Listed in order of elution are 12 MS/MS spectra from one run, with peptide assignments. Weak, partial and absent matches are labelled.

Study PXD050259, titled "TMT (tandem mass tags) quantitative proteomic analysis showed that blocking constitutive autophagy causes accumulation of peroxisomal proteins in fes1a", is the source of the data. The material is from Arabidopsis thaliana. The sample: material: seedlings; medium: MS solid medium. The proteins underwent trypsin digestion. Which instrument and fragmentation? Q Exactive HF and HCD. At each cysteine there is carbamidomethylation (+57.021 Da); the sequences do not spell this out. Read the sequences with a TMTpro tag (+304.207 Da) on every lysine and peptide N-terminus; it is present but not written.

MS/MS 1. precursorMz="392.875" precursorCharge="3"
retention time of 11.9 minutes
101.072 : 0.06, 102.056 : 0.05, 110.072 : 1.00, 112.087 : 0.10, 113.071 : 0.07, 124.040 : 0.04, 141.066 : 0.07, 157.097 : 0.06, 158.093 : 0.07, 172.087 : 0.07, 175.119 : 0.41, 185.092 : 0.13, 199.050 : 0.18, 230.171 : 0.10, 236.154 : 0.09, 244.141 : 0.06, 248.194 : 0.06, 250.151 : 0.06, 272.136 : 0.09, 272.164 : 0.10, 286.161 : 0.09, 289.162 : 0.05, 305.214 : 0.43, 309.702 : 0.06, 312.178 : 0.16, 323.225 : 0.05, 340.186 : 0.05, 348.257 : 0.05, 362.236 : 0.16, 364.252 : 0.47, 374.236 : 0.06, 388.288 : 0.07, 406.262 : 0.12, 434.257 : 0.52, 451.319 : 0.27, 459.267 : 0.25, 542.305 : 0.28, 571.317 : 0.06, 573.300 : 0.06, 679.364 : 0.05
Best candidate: EHM(ox)GINR
Posterior probability: 0.75
Not ruled out: none
Interpreted peaks:
ion	m/z
imm. E	102.056
imm. H	110.072
imm. R-NH3	112.087
y1-NH3	158.093
y1	175.119
y2-NH3	272.136
b2++	286.161
y2	289.162
tag ion	305.214
a1	406.262
b1	434.257
y4	459.267
y5-CH4SO	542.305
b2	571.317
y6-CH4SO	679.364

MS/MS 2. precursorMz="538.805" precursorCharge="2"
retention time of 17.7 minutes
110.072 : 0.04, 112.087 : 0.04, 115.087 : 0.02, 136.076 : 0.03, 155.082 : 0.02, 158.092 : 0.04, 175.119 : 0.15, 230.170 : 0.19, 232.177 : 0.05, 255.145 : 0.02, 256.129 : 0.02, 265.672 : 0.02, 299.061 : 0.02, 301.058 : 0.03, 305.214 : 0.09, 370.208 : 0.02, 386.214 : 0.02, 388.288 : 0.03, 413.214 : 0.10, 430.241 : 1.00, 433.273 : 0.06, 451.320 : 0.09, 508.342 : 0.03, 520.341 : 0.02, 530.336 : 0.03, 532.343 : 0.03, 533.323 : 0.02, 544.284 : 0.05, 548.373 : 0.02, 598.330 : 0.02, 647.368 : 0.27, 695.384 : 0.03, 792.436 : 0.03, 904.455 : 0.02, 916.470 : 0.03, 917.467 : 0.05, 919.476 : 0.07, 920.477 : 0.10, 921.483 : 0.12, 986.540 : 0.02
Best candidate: not identified

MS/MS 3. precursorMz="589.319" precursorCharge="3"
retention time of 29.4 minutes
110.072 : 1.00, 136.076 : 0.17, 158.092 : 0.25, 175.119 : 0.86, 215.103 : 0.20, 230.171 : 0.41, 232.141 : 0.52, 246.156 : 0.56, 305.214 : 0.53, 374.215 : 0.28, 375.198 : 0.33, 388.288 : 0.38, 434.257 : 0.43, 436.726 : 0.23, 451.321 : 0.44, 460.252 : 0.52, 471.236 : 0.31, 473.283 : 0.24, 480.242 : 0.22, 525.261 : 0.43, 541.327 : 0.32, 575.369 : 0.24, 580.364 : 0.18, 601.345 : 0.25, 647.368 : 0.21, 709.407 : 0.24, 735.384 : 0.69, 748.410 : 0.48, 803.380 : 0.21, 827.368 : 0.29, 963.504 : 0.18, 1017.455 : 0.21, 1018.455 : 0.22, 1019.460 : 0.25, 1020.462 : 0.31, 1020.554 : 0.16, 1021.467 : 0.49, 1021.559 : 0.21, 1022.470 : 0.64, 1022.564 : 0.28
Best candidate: unidentified

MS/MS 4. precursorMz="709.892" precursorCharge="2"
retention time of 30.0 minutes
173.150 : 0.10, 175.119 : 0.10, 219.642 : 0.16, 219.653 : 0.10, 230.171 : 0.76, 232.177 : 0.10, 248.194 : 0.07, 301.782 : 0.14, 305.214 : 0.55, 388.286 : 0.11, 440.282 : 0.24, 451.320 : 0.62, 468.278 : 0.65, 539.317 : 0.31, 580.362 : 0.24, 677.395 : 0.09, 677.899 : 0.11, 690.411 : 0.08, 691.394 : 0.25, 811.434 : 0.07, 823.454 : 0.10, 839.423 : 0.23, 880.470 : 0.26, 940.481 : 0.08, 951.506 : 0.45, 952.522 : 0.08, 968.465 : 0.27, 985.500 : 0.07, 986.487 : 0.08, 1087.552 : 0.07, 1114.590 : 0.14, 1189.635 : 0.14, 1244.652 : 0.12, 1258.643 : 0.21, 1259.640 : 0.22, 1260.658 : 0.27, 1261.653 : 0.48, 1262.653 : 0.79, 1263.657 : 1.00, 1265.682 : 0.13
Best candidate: YAGDQEK
Posterior probability: 0.85
Not ruled out: none
Matched intensity: 42%
Interpreted peaks:
ion	m/z
tag ion	305.214
a1	440.282
y1	451.320
b1	468.278
b2	539.317
y2	580.362
y3-H2O	690.411
y3-NH3	691.394
y4	823.454
b5	839.423
y5	880.470
y6	951.506
b6	968.465

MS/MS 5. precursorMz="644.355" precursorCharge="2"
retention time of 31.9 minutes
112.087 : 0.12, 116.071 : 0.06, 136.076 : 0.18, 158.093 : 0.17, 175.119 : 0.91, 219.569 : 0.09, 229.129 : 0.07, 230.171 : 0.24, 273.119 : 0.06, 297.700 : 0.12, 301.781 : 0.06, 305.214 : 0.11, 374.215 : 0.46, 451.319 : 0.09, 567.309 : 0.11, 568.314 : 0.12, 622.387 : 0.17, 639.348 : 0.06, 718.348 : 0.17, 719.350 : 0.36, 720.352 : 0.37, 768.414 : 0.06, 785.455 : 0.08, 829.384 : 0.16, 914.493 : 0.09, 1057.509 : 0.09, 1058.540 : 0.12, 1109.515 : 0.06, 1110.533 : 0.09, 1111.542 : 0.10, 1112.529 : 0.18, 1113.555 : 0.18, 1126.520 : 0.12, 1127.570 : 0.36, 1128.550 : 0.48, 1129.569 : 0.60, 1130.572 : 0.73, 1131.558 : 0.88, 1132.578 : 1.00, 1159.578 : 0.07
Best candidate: FLYGEQAR
Posterior probability: 0.45
Not ruled out: none
Interpreted peaks:
ion	m/z
imm. R-NH3	112.087
imm. Y	136.076
y1-NH3	158.093
y1	175.119
y2-NH3	229.129
tag ion	305.214
y3	374.215
b4	785.455
b5	914.493

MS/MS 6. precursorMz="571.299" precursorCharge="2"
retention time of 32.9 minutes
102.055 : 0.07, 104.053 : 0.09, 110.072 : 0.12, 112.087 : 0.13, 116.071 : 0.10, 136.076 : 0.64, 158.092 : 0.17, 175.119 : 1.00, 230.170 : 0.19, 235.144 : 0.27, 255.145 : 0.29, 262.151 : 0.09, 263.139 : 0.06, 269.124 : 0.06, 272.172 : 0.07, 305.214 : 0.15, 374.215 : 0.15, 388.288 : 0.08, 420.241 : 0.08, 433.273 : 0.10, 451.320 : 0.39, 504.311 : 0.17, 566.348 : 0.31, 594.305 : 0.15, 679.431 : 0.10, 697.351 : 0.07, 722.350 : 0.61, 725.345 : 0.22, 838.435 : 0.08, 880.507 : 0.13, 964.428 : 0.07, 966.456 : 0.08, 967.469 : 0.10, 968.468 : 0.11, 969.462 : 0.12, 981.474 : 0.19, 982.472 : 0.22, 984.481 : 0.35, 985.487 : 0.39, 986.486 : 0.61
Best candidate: DSSMLER
Posterior probability: 0.75
Not ruled out: none
Interpreted peaks:
ion	m/z
imm. E	102.055
imm. M	104.053
imm. R-NH3	112.087
y1-NH3	158.092
y1	175.119
tag ion	305.214
b1	420.241
b3	594.305
a4	697.351
y6	722.350
b4	725.345
b5	838.435
b6	967.469
b6 isotope	968.468

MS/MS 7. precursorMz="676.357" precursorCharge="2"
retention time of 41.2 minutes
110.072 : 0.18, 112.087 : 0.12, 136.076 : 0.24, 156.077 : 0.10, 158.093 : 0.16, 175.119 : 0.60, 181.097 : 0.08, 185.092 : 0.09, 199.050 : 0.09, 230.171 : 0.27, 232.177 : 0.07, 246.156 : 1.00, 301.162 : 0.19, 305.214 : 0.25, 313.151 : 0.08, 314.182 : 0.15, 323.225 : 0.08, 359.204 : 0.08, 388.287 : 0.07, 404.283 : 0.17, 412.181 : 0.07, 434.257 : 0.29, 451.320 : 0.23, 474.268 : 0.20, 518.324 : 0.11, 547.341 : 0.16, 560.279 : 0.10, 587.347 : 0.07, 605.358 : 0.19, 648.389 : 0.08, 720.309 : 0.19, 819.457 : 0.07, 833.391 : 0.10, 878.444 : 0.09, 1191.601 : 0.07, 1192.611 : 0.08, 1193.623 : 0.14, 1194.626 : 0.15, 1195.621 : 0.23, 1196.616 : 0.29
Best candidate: AGQMADLDAR
Posterior probability: 0.45
Not ruled out: none
Interpreted peaks:
ion	m/z
imm. R-NH3	112.087
y1-NH3	158.093
y1	175.119
y2	246.156
tag ion	305.214
y4	474.268
b6	878.444

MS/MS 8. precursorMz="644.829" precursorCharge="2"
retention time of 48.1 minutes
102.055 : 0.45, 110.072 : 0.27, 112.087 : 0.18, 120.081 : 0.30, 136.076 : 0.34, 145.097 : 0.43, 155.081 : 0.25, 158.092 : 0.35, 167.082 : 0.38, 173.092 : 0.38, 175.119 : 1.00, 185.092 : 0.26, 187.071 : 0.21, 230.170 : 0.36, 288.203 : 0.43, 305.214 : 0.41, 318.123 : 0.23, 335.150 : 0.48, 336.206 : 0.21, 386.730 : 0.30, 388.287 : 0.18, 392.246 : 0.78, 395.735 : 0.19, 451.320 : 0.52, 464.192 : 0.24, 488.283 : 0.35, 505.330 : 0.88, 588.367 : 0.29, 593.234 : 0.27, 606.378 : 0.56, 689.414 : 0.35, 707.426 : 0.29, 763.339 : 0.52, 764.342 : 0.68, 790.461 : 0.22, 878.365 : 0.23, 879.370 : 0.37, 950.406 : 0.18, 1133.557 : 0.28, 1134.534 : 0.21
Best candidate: SYMDAEIR
Posterior probability: 0.75
Not ruled out: none
Interpreted peaks:
ion	m/z
imm. E	102.055
imm. R-NH3	112.087
imm. Y	136.076
y1-NH3	158.092
y1	175.119
y2	288.203
tag ion	305.214
b1	392.246
y4	488.283
Another precursor seems to contribute: SLTTTATADGIEECR (3+), giving y2 335.150, y3 464.192, b2 505.330, y4 593.234, b3 606.378, b4 707.426, y6 763.339, y7 878.365

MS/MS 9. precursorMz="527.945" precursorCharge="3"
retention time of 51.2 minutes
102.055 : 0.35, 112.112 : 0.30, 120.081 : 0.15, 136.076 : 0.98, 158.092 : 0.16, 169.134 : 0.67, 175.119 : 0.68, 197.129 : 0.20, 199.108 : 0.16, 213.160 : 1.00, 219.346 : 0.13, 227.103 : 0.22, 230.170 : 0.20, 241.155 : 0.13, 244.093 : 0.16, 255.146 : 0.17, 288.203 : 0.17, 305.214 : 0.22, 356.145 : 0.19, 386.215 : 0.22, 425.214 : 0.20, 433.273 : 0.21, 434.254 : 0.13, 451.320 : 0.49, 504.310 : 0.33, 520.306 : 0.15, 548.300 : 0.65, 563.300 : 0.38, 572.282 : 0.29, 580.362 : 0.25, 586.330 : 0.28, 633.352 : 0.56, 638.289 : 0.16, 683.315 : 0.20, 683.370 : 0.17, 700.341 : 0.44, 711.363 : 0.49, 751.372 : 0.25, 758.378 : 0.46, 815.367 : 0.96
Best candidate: GGEYIGDSLGGPR
Posterior probability: 0.95
Not ruled out: none
Matched intensity: 37%
Interpreted peaks:
ion	m/z
imm. E	102.055
imm. Y	136.076
y1-NH3	158.092
y1	175.119
y2-NH3	255.146
tag ion	305.214
y4	386.215
a3	520.306
b3	548.300
y6	586.330
a4	683.370
b4	711.363
y8	758.378
Another precursor seems to contribute: GAAEPVLNAYDR (3+), giving b2 433.273, b3 504.310, b4 633.352, y5 638.289, y6 751.372

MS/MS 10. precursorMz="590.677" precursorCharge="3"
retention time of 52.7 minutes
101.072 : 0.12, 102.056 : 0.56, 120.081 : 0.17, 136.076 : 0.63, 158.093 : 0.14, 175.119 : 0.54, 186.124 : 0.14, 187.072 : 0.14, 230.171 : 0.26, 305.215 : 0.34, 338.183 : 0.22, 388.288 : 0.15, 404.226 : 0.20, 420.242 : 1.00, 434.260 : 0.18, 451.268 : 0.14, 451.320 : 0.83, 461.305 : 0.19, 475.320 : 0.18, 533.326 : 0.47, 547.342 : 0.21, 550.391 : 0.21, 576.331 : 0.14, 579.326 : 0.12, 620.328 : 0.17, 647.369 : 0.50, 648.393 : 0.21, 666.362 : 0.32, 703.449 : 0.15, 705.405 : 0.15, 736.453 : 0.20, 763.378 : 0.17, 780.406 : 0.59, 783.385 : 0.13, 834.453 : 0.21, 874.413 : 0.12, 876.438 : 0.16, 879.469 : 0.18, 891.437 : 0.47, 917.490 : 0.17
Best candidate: EITGETVGEVK
Posterior probability: 0.50
Not ruled out: ELTGETVGEVK - 0.50
Interpreted peaks (best match):
ion	m/z
imm. E	102.056
tag ion	305.215
b1	434.260
y1	451.320
b2	547.342
y2	550.391
b3	648.393
b4	705.405
y4	736.453
b5	834.453
b6-H2O	917.490
Another precursor seems to contribute: DLNEDVNSQIYR (3+), giving y1 175.119, y2 338.183, y3 451.268, b2 533.326, y4 579.326, b3 647.369, y5 666.362, y6 780.406, y7 879.469, b5 891.437

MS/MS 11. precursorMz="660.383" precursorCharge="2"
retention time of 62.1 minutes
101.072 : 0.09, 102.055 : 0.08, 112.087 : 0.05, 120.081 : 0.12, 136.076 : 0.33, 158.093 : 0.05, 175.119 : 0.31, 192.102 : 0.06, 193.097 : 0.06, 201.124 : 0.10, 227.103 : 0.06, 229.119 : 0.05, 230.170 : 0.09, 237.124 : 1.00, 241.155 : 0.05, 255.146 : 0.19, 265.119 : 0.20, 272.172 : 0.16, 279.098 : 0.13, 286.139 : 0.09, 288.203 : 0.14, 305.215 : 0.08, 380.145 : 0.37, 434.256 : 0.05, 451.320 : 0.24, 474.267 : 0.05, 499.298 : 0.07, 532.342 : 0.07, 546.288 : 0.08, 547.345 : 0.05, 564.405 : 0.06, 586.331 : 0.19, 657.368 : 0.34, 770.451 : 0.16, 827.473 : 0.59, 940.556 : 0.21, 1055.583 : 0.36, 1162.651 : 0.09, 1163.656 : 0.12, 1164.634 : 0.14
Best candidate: unassigned

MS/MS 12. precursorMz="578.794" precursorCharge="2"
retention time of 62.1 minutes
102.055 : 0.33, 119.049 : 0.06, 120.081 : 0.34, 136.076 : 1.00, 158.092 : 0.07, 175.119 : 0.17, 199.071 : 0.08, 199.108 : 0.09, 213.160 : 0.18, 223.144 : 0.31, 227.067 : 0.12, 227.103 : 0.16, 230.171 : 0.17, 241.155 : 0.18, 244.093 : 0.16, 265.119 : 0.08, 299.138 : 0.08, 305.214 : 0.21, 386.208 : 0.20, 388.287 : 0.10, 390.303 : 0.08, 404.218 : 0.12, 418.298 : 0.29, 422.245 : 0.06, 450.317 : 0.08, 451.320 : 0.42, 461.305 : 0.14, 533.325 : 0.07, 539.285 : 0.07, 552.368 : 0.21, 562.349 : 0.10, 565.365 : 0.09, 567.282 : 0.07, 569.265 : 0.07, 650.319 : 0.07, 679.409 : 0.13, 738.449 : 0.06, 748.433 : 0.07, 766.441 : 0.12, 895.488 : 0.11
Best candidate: LFGGSEEN
Posterior probability: 0.70
Not ruled out: none
Interpreted peaks:
ion	m/z
imm. E	102.055
imm. F	120.081
y2-H2O	244.093
tag ion	305.214
a1	390.303
b1	418.298
b2	565.365
b4	679.409
a5	738.449
b5-H2O	748.433
b5	766.441
b6	895.488